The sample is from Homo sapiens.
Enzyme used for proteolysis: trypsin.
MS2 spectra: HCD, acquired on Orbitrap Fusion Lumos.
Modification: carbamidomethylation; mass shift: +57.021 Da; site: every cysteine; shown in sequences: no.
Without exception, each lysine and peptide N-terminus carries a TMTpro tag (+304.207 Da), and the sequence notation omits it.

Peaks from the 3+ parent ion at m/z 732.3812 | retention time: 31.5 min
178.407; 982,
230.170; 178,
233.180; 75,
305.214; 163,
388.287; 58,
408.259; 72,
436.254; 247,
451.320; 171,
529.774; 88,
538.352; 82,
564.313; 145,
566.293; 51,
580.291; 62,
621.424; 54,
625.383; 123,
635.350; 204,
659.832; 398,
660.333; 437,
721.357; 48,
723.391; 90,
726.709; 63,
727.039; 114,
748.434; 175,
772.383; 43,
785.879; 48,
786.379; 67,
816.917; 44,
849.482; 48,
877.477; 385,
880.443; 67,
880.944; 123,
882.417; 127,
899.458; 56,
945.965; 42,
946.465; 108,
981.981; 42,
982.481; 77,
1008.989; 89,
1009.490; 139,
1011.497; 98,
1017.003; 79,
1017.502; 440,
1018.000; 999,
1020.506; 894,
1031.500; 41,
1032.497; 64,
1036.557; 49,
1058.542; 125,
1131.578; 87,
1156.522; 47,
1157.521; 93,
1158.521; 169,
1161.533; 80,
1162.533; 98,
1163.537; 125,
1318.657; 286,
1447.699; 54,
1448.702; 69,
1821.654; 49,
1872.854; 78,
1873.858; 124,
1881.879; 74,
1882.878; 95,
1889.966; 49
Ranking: unassigned